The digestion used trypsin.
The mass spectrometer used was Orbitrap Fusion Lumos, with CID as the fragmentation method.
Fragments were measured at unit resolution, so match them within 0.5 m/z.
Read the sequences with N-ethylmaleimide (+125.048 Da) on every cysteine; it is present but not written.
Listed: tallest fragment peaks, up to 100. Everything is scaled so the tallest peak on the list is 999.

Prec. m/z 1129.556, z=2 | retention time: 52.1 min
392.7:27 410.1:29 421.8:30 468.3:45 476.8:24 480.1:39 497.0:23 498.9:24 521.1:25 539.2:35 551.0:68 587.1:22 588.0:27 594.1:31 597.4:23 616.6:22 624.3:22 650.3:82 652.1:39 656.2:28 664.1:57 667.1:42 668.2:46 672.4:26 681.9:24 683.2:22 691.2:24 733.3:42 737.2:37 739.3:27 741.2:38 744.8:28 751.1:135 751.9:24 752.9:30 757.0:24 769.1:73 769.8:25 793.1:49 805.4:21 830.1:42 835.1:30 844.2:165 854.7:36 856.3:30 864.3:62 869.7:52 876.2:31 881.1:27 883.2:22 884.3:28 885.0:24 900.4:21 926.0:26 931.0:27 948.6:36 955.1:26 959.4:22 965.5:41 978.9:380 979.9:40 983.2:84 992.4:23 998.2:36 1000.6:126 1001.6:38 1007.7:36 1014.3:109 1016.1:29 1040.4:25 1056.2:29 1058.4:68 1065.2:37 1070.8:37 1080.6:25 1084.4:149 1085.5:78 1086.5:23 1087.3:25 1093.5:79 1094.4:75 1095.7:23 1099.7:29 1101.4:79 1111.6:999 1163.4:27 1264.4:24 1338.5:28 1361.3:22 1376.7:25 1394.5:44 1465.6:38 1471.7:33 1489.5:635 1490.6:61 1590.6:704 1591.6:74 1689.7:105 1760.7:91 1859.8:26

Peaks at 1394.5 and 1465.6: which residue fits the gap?
The difference is 71.1, which corresponds to alanine (A), residue mass 71.0.

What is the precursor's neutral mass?
Take the m/z, subtract 1.00728, multiply what remains by 2, and you get 2257.097 Da.

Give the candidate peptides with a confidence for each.
- ETAPVAVTPQTEAVAETSAEEK 99%

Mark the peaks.
y7	793.1
y8 +A	864.3
y11 +EAV	1163.4
y12 +T	1264.4
y14 +PQ	1489.5
y15 +T	1590.6
y16 +V	1689.7
y17 +A	1760.7
y18 +V	1859.8
y19++ +P	978.9
y20++ +A	1014.3
b7	668.2
b14	1394.5
b15 +A	1465.6
b5-H2O	480.1
b7-H2O	650.3
b8-H2O	751.1
b14-H2O	1376.7
a8	741.2
b8-H2O M+1	751.9
y14 M+1	1490.6
y15 M+1	1591.6

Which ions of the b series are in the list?
b7, b14 and b15.